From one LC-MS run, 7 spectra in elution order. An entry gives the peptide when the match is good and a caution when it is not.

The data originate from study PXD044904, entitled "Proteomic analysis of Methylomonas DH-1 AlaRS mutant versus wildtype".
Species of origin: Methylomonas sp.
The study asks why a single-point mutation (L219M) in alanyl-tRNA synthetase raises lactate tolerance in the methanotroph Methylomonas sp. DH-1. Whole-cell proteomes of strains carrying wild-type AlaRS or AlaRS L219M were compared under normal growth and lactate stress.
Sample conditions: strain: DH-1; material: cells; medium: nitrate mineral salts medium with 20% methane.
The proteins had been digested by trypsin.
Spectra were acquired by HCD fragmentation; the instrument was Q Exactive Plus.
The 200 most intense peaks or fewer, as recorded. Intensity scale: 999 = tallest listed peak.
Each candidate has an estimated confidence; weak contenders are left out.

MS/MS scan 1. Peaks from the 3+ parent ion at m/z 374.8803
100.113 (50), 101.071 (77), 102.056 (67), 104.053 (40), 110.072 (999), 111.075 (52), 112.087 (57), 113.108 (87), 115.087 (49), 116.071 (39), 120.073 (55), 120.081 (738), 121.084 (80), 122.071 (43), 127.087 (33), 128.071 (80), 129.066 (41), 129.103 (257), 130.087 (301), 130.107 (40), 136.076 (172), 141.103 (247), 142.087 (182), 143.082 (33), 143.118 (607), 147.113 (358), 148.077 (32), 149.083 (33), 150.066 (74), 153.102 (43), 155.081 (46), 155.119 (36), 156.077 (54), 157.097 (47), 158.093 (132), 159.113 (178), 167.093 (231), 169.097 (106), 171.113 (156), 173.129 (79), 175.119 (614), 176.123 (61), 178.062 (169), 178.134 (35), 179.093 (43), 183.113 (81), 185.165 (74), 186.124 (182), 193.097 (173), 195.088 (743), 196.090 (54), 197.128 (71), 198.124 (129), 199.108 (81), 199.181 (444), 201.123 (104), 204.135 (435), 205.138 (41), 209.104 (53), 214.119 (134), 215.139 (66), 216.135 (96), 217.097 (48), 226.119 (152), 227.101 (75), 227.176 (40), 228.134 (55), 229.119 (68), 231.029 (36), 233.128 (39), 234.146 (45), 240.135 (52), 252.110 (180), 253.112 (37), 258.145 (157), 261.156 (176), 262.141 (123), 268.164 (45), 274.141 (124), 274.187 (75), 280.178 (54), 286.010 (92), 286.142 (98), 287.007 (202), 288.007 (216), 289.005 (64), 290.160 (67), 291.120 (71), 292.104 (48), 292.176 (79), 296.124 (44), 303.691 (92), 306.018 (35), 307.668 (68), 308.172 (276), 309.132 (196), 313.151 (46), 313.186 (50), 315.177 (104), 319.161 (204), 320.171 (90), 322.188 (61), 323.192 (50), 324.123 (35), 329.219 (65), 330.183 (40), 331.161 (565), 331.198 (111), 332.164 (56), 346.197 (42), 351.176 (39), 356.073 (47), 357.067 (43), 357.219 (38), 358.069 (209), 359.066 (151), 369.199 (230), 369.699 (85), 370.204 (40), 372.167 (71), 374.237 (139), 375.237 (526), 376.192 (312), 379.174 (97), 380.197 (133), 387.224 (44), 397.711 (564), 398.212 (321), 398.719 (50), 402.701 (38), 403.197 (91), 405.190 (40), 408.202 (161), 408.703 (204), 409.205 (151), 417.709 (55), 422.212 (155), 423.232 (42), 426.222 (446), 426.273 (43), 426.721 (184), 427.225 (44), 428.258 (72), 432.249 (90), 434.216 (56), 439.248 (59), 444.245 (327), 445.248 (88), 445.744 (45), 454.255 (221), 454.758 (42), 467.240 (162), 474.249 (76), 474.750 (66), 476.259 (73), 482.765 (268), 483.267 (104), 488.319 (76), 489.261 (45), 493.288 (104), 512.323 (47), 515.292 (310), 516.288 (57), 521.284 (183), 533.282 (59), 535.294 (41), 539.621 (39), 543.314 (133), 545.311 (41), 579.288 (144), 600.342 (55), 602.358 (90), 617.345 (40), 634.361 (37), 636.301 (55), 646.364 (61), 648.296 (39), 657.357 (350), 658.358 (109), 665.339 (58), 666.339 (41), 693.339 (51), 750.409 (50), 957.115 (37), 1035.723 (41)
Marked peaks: 110.072 -> immonium H, 111.075 -> immonium H M+1, 129.103 -> y1-H2O, 130.087 -> y1-NH3, 130.107 -> y1-H2O M+1, 147.113 -> y1, 167.093 -> a2, 195.088 -> b2, 196.090 -> b2 M+1, 228.134 -> internal LGG, 280.178 -> a3, 286.142 -> internal GDI, 290.160 -> b3-H2O, 308.172 -> b3, 346.197 -> b7^2, 432.249 -> y4, 493.288 -> y10^2, 521.284 -> b5, 617.345 -> b6-NH3, 634.361 -> b6
Sequence: HGLVNLGGDIK (prob. 0.70)

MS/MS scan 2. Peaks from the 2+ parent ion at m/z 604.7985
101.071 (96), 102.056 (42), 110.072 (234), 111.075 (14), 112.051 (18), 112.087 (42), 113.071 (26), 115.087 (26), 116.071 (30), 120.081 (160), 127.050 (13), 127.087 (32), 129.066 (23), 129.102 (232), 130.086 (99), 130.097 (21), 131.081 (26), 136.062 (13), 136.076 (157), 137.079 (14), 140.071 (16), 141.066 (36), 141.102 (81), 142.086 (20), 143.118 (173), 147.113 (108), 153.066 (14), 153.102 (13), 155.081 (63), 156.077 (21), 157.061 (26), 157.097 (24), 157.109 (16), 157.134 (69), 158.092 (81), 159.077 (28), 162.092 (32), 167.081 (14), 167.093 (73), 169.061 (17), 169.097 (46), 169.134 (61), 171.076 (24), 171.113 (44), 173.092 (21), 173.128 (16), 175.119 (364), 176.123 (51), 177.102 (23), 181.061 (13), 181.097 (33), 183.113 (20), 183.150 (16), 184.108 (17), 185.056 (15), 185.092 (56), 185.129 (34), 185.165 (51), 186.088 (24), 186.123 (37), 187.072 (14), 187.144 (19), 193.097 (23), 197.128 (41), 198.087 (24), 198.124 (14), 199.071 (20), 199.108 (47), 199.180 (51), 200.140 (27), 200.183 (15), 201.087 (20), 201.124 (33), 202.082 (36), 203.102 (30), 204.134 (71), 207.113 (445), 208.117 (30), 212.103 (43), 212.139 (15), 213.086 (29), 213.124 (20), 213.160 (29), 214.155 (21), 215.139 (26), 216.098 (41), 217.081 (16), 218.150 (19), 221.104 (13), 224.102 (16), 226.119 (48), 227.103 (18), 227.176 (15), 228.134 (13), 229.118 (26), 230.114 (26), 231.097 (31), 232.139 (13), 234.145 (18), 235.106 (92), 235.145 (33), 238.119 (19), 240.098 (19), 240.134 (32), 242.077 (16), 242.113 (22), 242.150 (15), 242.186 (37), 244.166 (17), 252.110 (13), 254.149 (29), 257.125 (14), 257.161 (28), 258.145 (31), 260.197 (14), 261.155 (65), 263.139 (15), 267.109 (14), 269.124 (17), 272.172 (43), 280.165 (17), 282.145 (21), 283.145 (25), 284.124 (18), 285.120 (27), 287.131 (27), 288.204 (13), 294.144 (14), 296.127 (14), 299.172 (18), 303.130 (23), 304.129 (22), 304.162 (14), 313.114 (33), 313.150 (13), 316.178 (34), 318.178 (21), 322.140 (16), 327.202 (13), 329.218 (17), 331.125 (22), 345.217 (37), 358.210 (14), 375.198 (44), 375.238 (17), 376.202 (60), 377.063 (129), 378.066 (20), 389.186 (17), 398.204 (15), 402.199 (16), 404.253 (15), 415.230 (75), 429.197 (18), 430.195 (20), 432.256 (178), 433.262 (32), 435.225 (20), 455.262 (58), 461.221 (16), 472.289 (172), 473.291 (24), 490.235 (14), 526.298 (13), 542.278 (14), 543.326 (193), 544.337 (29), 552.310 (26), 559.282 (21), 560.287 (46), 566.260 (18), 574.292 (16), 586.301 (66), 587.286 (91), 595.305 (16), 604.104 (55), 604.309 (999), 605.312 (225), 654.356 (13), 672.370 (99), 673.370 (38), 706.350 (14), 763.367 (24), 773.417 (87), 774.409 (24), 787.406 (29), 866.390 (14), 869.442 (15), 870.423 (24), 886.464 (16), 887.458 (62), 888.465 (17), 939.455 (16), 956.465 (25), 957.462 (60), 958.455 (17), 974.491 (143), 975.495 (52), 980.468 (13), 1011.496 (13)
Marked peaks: 102.056 -> immonium E, 112.087 -> immonium R-NH3, 120.081 -> immonium F, 157.109 -> y1-H2O, 158.092 -> y1-NH3, 175.119 -> y1, 176.123 -> y1 M+1, 207.113 -> a2, 208.117 -> a2 M+1, 235.106 -> b2, 285.120 -> internal SNT-H2O, 288.204 -> y2, 294.144 -> a3, 303.130 -> internal SNT, 304.129 -> b3-H2O, 322.140 -> b3, 358.210 -> y3-NH3, 375.238 -> y3, 435.225 -> y8-H2O^2, 455.262 -> y4-NH3, 472.289 -> y4, 473.291 -> y4 M+1, 526.298 -> y5-NH3, 543.326 -> y5, 654.356 -> y6-H2O, 672.370 -> y6, 673.370 -> y6 M+1, 773.417 -> y7, 869.442 -> y8-H2O, 887.458 -> y8, 888.465 -> y8 M+1, 957.462 -> y9-NH3, 974.491 -> y9, 975.495 -> y9 M+1
Sequence: SFSNTEAPSIR (prob. 0.99)
Bonds covered: 9 of 10; Order not shown by the fragments: S1-F2

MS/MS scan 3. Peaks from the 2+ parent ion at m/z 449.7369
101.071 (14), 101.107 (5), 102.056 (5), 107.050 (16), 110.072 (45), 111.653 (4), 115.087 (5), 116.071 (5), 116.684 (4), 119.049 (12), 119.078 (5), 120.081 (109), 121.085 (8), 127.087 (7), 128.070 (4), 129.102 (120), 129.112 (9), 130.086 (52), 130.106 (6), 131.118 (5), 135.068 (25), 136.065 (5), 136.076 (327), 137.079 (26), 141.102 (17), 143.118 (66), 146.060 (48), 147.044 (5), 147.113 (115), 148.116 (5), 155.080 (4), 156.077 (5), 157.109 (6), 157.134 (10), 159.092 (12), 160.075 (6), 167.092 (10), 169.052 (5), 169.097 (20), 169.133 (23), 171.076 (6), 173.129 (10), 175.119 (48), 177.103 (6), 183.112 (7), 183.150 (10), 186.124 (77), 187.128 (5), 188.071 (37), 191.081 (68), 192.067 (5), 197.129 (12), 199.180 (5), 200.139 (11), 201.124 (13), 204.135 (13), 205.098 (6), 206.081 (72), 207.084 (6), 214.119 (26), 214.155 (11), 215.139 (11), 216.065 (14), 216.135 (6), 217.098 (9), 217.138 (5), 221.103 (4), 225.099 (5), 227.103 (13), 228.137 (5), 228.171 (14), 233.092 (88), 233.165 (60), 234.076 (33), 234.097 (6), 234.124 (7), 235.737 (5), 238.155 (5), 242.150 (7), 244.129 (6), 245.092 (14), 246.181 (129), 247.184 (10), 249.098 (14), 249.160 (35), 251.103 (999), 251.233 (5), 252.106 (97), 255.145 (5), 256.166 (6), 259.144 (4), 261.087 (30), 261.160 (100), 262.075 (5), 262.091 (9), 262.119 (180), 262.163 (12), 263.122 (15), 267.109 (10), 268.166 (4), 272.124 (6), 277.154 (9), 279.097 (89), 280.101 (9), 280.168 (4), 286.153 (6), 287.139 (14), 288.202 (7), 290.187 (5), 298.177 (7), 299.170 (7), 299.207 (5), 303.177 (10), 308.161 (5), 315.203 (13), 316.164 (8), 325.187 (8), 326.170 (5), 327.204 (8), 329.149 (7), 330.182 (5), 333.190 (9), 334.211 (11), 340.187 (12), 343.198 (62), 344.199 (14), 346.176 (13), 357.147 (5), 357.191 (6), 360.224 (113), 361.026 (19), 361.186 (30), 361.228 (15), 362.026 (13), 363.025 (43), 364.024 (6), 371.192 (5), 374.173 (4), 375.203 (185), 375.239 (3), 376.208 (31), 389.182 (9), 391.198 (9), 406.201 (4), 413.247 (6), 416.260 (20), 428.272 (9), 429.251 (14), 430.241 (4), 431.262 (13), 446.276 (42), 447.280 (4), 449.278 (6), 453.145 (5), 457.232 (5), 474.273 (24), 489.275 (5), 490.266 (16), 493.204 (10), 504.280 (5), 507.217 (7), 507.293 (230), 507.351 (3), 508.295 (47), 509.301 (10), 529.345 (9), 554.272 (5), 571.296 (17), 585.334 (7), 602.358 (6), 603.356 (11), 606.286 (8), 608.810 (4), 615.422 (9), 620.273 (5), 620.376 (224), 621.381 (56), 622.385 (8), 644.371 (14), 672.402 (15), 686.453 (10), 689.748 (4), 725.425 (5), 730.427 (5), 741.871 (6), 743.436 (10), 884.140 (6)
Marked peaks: 101.107 -> immonium K, 120.081 -> immonium F, 121.085 -> immonium F M+1, 129.102 -> y1-H2O, 130.086 -> y1-NH3, 130.106 -> y1-H2O M+1, 136.076 -> immonium Y, 137.079 -> immonium Y M+1, 147.113 -> y1, 148.116 -> y1 M+1, 186.124 -> internal NV-CO, 187.128 -> internal NV-CO M+1, 214.119 -> internal NV, 228.171 -> y2-H2O, 233.165 -> internal LF-CO, 234.124 -> internal FN-CO, 246.181 -> y2, 247.184 -> y2 M+1, 249.160 -> internal YL-CO, 251.103 -> a2, 252.106 -> a2 M+1, 261.087 -> b2-H2O, 261.160 -> internal LF, 262.091 -> b2-H2O M+1, 262.119 -> internal FN, 263.122 -> internal FN M+1, 277.154 -> internal YL, 279.097 -> b2, 280.101 -> b2 M+1, 343.198 -> y3-NH3, 344.199 -> y3-NH3 M+1, 360.224 -> y3, 361.186 -> internal FNV, 361.228 -> y3 M+1, 374.173 -> b3-H2O, 375.203 -> internal LFN, 376.208 -> internal LFN M+1, 474.273 -> internal LFNV, 490.266 -> y4-NH3, 507.293 -> y4, 508.295 -> y4 M+1, 509.301 -> y4 M+2, 603.356 -> y5-NH3, 620.376 -> y5, 621.381 -> y5 M+1, 622.385 -> y5 M+2
Sequence: DYLFNVK (prob. 0.85)
Bonds covered: 5 of 6; Order not shown by the fragments: D1-Y2

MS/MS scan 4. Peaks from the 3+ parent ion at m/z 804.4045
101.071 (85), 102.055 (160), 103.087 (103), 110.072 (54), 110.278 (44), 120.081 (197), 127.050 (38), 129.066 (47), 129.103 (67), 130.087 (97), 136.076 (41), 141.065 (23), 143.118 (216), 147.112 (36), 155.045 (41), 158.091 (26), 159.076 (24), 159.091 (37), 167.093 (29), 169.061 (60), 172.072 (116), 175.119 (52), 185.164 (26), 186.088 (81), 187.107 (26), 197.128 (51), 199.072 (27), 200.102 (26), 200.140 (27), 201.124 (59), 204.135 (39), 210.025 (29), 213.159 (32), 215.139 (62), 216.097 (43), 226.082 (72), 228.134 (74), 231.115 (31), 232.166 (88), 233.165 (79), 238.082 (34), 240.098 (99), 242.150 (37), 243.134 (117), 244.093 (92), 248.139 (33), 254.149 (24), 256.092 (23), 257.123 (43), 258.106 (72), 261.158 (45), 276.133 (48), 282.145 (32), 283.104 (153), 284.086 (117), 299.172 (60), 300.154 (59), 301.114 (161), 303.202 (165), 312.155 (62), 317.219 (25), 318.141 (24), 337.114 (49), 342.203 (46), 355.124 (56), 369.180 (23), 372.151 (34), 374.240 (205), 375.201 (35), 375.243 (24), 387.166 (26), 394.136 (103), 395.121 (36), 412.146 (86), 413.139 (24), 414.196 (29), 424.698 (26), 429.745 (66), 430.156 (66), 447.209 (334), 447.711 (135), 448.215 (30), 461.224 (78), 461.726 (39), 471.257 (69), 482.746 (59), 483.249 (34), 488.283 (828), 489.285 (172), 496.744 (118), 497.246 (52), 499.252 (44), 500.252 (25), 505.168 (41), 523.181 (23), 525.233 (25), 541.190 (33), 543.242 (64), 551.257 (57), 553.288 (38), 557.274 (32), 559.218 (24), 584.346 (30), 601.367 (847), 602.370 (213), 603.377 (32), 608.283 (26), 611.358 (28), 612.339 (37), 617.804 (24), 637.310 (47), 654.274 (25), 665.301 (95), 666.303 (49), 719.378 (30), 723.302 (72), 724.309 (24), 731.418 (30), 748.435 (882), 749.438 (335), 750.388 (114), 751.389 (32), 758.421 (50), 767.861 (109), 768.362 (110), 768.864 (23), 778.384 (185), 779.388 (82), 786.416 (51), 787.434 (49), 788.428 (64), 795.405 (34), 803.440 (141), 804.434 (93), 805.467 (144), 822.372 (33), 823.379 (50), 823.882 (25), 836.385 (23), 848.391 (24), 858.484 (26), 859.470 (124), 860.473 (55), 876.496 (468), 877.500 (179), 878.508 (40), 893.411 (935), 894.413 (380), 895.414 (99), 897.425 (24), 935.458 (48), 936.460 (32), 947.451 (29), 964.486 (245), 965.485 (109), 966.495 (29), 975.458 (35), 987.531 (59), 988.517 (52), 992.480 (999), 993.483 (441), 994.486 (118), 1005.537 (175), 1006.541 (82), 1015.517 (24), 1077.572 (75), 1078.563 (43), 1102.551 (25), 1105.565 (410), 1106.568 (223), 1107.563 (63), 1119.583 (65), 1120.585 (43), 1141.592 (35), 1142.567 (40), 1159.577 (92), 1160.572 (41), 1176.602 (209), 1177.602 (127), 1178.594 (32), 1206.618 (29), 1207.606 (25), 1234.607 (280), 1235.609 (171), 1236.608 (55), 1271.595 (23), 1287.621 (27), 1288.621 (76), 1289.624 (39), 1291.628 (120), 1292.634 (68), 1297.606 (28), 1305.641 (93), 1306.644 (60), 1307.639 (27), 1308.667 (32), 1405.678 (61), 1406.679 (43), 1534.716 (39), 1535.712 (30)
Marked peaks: no ion series assigned
Sequence: no peptide assigned

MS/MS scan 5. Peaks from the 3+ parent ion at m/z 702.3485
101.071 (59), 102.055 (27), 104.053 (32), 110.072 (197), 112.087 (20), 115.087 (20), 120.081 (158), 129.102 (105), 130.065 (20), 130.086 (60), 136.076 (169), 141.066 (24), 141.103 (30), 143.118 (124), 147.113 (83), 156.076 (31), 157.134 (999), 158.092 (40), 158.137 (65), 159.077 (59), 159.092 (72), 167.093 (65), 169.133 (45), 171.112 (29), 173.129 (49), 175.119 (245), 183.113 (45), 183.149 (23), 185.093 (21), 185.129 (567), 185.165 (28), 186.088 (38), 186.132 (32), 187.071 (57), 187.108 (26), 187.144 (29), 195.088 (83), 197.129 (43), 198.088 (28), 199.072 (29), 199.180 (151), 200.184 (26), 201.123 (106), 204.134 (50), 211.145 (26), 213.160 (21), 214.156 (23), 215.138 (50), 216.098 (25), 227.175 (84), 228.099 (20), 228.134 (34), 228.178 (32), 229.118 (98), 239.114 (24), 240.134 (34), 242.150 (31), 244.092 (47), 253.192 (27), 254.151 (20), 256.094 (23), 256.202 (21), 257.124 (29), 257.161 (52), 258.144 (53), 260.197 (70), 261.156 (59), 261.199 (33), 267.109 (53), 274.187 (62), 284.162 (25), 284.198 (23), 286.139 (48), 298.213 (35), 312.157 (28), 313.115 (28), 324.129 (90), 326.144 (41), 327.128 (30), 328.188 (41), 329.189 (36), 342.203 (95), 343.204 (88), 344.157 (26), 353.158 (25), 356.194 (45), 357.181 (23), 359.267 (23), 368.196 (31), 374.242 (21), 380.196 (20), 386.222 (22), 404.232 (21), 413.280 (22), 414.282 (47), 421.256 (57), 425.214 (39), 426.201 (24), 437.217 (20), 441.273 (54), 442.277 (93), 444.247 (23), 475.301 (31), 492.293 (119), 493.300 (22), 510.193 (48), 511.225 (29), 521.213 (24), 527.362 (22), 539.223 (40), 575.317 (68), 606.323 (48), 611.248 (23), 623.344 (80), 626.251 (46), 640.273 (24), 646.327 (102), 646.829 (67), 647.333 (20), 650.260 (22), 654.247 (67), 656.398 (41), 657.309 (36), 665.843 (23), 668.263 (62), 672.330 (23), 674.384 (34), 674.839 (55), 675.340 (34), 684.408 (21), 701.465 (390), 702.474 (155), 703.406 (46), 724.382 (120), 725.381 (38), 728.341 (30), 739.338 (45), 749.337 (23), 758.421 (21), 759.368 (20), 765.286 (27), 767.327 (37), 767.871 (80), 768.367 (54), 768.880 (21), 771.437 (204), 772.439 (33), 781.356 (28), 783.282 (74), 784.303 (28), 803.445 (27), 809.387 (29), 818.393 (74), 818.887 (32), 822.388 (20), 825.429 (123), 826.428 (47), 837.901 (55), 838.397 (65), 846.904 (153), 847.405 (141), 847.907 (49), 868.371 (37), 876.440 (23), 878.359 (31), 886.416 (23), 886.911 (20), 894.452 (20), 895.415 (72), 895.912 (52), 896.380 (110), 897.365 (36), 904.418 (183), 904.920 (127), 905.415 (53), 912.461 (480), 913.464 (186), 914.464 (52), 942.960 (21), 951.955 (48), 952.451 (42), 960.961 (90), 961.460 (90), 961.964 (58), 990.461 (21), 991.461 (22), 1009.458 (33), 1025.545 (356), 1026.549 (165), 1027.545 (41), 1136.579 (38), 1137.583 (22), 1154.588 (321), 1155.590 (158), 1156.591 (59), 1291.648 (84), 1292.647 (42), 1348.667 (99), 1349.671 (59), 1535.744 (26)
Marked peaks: 102.055 -> immonium E, 104.053 -> immonium M, 110.072 -> immonium H, 112.087 -> immonium R-NH3, 120.081 -> immonium F, 141.066 -> internal GT-H2O, 157.134 -> a2, 158.092 -> y1-NH3, 158.137 -> a2 M+1, 159.077 -> internal GT, 167.093 -> internal GH-CO, 173.129 -> internal IS-CO, 175.119 -> y1, 183.113 -> internal IS-H2O, 185.129 -> b2, 186.132 -> b2 M+1, 187.071 -> internal GE, 195.088 -> internal GH, 198.088 -> internal GTG-H2O, 199.180 -> internal LL-CO, 200.184 -> internal LL-CO M+1, 201.123 -> internal IS, 216.098 -> internal GTG, 227.175 -> internal LL, 228.178 -> internal LL M+1, 229.118 -> internal LD, 239.114 -> internal HE-CO, 244.092 -> internal GEG, 257.161 -> y2-NH3, 267.109 -> internal HE, 274.187 -> y2, 286.139 -> internal LDG, 298.213 -> b3, 324.129 -> internal EGH, 342.203 -> internal LLD, 380.196 -> internal HEI, 404.232 -> y3-NH3, 421.256 -> y3, 437.217 -> internal GHEI, 492.293 -> y4, 493.300 -> y4 M+1, 646.327 -> y11^2, 646.829 -> y11^2 M+1, 647.333 -> y11^2 M+2, 674.839 -> y12^2, 675.340 -> y12^2 M+1, 724.382 -> y6, 725.381 -> y6 M+1, 767.871 -> y14^2, 768.367 -> y14^2 M+1, 809.387 -> y15-H2O^2, 818.393 -> y15^2, 818.887 -> y15^2 M+1, 825.429 -> y7, 826.428 -> y7 M+1, 837.901 -> y16-H2O^2, 838.397 -> y16-NH3^2, 846.904 -> y16^2, 847.405 -> y16^2 M+1, 847.907 -> y16^2 M+2, 894.452 -> y8-H2O, 895.415 -> y17-H2O^2, 895.912 -> y17-H2O^2 M+1, 904.418 -> y17^2, 904.920 -> y17^2 M+1, 905.415 -> y17^2 M+2, 912.461 -> y8, 913.464 -> y8 M+1, 914.464 -> y8 M+2, 951.955 -> y18-H2O^2, 952.451 -> y18-H2O^2 M+1, 960.961 -> y18^2, 961.460 -> y18^2 M+1, 961.964 -> y18^2 M+2, 1025.545 -> y9, 1026.549 -> y9 M+1, 1027.545 -> y9 M+2, 1136.579 -> y10-H2O, 1137.583 -> y10-H2O M+1, 1154.588 -> y10, 1155.590 -> y10 M+1, 1156.591 -> y10 M+2, 1291.648 -> y11, 1292.647 -> y11 M+1, 1348.667 -> y12, 1349.671 -> y12 M+1
Sequence: ALLDGTGEGHEISTTMAFVR (prob. 0.99)
Bonds covered: 16 of 19; From protein: Pyruvate dehydrogenase E1 component (aceE, A0A291IPE1); Order not shown by the fragments: A1-L2, G7-E8, T15-M16

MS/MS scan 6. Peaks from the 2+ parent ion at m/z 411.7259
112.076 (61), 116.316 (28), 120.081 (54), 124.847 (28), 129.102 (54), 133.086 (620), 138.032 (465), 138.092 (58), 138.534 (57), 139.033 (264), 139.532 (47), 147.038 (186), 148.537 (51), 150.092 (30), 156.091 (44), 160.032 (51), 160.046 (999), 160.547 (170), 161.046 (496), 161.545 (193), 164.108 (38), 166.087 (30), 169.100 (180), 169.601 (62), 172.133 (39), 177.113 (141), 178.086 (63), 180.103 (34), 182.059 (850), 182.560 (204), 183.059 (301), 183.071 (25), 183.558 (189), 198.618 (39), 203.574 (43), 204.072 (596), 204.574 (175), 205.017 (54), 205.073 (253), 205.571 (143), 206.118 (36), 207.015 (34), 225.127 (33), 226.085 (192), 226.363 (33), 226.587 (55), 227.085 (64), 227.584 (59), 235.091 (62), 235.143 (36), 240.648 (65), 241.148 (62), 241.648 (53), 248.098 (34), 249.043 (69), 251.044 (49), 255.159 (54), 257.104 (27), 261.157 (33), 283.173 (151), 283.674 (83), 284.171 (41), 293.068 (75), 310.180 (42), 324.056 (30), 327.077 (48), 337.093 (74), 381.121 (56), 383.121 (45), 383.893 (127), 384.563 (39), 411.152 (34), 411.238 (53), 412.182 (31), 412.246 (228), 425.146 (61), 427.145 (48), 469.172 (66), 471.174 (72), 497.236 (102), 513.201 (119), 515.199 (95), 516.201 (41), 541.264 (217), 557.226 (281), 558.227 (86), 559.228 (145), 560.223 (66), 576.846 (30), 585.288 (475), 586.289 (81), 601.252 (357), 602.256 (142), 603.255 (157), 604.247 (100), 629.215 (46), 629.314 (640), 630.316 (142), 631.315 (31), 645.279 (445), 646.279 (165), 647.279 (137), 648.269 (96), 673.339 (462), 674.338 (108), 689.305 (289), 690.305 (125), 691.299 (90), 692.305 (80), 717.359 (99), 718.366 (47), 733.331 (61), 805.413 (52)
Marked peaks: no ion series assigned
Sequence: none found

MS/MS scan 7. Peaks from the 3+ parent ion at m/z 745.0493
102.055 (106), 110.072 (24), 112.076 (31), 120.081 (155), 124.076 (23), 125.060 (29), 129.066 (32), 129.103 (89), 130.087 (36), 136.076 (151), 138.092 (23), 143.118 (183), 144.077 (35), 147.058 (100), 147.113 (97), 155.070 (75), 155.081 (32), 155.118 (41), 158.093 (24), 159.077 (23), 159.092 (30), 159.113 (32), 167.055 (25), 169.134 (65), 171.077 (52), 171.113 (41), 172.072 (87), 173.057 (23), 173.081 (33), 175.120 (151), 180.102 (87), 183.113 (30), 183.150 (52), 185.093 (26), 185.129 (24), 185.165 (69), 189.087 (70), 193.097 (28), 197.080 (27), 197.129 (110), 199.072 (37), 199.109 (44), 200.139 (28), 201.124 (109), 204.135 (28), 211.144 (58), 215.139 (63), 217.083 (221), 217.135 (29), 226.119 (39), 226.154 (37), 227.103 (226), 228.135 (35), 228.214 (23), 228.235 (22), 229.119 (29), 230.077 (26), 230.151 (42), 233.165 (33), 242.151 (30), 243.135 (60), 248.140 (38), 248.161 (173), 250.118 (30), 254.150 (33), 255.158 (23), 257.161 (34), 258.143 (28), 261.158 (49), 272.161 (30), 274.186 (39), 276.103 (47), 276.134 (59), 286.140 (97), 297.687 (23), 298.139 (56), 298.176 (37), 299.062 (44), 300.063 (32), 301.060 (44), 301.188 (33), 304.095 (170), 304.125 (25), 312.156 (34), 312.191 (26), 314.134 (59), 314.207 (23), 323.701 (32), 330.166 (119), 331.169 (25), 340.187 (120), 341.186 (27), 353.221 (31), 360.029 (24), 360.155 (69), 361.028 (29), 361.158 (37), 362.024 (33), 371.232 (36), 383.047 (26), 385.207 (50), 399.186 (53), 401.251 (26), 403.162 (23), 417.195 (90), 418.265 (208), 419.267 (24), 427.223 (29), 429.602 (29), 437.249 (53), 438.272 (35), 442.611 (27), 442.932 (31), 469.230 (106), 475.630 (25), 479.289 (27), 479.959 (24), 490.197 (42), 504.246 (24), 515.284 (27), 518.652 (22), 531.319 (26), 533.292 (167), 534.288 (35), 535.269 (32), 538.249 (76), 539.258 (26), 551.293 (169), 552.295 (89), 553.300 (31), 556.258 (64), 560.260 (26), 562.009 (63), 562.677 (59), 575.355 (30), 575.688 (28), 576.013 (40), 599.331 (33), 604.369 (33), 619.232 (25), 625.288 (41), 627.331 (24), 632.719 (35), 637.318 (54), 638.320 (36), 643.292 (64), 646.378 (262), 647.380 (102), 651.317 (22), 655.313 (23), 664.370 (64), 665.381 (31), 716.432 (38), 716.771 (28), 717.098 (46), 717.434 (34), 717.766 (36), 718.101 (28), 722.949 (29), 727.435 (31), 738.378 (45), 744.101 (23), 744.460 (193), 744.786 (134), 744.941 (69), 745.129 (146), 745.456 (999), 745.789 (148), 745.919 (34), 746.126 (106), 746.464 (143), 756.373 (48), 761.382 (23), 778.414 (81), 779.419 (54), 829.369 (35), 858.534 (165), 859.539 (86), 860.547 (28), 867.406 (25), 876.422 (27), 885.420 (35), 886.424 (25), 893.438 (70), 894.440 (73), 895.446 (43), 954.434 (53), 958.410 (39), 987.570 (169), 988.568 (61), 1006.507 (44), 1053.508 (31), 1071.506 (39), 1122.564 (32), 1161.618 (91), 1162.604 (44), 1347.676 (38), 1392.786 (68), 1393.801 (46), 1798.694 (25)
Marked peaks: no ion series assigned
Sequence: none found